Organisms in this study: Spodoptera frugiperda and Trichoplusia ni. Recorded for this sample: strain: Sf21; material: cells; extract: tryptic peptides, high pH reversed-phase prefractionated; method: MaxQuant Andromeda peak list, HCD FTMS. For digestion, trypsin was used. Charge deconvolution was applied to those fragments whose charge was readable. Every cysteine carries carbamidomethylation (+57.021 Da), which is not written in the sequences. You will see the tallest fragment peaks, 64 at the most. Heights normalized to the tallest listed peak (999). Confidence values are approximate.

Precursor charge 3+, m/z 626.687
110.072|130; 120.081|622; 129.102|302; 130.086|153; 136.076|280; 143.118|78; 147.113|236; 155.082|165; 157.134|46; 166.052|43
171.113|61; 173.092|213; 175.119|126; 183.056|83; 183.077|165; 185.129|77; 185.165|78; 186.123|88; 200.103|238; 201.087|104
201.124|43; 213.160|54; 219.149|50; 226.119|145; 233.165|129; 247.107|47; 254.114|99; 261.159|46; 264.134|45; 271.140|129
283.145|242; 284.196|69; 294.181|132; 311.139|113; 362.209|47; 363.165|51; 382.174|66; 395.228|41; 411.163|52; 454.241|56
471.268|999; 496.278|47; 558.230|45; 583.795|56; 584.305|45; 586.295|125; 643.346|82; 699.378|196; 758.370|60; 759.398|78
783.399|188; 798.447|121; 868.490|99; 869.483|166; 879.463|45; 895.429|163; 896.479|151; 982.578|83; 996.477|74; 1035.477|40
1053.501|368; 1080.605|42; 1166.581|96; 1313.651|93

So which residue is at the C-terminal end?
Residue: arginine (R).

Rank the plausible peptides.
IGKPSENGILAVIDPQAR [99%]

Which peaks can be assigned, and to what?
* 471.268 = y4
* 699.378 = y6
* 783.399 = b8
* 869.483 = y8
* 896.479 = b9
* 175.119 = y1
* 586.295 = y5
* 798.447 = y7
* 868.490 = a9
* 143.118 = a2
* 284.196 = internal-GIL
* 171.113 = b2
* 454.241 = y4-NH3
* 496.278 = b10-H2O++
* 879.463 = b9-NH3
* 1080.605 = b11

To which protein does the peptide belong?
DNA damage-binding protein 1 (SFRICE_013904, A0A2H1WKD0, Spodoptera frugiperda), residues 630 to 647 (not unique: other genes encoding it, 2).

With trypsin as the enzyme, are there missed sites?
It has none.